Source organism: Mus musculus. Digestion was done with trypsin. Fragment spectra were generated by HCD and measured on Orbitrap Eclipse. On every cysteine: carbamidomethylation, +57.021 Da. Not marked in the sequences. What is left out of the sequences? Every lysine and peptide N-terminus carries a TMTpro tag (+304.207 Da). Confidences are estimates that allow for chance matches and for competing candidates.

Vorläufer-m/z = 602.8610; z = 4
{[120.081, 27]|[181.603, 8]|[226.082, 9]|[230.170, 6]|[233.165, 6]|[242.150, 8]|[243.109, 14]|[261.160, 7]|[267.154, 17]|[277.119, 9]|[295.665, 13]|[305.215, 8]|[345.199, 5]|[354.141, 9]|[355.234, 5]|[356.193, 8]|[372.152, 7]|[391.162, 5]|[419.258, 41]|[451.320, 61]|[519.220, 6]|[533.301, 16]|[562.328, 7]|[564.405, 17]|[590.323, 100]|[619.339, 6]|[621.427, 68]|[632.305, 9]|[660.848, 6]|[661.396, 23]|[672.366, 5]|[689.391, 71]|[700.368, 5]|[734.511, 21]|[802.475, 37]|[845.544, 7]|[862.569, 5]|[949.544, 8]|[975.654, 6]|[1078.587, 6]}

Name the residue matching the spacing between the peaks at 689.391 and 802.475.
Taking the difference yields 113.084, in agreement with leucine or isoleucine (L/I), residue mass 113.084.

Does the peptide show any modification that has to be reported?
No, none.

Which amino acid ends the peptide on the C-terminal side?
Lysine, i.e. K.

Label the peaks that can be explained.
451.320 y1 | 564.405 y2 | 621.427 y3 | 734.511 y4 | 862.569 y5 | 975.654 y6 | 419.258 b1 | 533.301 b2 | 590.323 b3 | 689.391 b4 | 802.475 b5 | 949.544 b6 | 1078.587 b7 | 845.544 y5-NH3 | 672.366 b4-NH3 | 562.328 a3 | 661.396 a4 | 233.165 internal LF-CO | 242.150 internal QL | 243.109 internal NQ | 261.160 internal LF | 277.119 internal FE | 354.141 internal ENQ-H2O | 355.234 internal QLL | 356.193 internal NQL | 372.152 internal ENQ | 391.162 internal FEN | 519.220 internal FENQ | 120.081 imm(F) | 305.215 whole tag

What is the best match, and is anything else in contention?
NNGVLFENQLLQIGLK (confidence 99%)

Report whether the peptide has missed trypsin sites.
No missed cleavages.

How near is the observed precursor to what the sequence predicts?
The theoretical value, m/z 602.8594, yields a relative error of +2.7 ppm.

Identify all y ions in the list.
y1, y2, y3, y4, y5 and y6.

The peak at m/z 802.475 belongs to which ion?
Identity of m/z 802.475: b5 - the first 5 residues (NNGVL), charge 1+.